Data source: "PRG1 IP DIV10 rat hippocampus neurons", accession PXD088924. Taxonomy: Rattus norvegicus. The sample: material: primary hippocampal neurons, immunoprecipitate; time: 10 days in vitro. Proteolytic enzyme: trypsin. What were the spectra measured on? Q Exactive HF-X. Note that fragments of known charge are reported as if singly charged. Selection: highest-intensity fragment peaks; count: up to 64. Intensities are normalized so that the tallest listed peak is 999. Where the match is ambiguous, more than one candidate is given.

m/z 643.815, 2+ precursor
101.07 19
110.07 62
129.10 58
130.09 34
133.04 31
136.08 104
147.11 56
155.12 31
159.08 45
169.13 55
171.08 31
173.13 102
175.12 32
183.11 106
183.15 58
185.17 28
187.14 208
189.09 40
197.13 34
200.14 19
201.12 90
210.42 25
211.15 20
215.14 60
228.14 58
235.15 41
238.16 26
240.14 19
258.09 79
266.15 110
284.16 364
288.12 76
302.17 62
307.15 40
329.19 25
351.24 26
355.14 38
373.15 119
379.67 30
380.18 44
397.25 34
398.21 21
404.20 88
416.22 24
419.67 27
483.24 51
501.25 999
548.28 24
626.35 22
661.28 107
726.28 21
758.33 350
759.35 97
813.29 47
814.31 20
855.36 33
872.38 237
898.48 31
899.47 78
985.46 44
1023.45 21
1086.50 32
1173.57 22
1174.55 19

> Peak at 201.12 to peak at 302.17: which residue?
Measured gap 101.05 versus residue mass 101.05: a match to threonine (T).

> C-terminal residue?
The residue is lysine (K).

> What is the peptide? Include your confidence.
ISTINPC[+57.0215]PPC[+57.0215]K - firm, 99%

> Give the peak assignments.
501.25 y4
284.16 b3-18
758.33 y6
872.38 y7
187.14 internal TI-28
661.28 y5
183.11 b2-18
173.13 a2
201.12 b2
404.20 y3
258.09 internal PC[+57.0215]
302.17 b3
215.14 internal TI
129.10 y1-18
228.14 internal IN
147.11 y1
483.24 y4-18
985.46 y8
189.09 internal ST
307.15 y2
355.14 internal PC[+57.0215]P
197.13 internal TI-18
130.09 y1-17
397.25 b4-18
855.36 y7-17
1086.50 y9
171.08 internal ST-18
133.04 imm C(cam)
379.67 y6^2+
416.22 internal STIN
626.35 b6
200.14 internal IN-28

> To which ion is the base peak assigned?
The peak at m/z 501.25 belongs to y4, i.e. the last 4 residues (PPCK), charge 1+.